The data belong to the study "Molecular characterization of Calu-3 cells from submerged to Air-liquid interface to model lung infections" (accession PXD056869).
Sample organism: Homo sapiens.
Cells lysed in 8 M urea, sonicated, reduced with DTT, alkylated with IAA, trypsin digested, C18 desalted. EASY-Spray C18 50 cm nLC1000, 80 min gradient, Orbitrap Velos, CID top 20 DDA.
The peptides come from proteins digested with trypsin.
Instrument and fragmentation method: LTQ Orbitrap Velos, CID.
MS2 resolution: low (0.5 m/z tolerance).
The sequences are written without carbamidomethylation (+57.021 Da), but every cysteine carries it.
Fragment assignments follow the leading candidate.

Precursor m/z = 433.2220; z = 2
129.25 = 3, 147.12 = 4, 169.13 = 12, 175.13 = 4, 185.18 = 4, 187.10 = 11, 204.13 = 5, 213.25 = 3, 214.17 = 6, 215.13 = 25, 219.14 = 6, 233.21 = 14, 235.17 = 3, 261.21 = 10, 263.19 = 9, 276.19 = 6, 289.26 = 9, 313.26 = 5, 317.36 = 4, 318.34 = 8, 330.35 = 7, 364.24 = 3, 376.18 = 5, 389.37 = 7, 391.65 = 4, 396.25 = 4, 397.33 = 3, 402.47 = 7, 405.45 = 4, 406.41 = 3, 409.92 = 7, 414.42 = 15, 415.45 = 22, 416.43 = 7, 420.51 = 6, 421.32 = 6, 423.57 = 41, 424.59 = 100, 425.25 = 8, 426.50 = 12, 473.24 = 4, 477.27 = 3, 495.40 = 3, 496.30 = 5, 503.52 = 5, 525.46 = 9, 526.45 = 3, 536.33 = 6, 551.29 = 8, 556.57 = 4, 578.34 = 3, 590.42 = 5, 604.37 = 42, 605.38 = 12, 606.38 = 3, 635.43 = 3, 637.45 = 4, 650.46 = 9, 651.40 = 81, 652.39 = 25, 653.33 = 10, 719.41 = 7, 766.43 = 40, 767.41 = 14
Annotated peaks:
147.12  y1 +K
276.19  y2 +E
389.37  y3 +I
536.33  y4 +F
651.40  y5 +D
766.43  y6 +D
215.13  b2 +VD
477.27  b4 +DF
590.42  b5 +I
719.41  b6 +E
129.25  y1-H2O
187.10  a2
424.59  parent-H2O(2+)
652.39  y5 M+1
767.41  y6 M+1
Interpretation: VDDFIEK - 99%
Modifications: none
Chemical formula: C39H60N8O14
Calculated mass: 864.4229 Da
Precursor error: +7.6 ppm
Protein match: 6-phosphogluconate dehydrogenase, decarboxylating (PGD, P52209)
Observed mass: 864.429 Da
Residues whose order the peaks leave open: none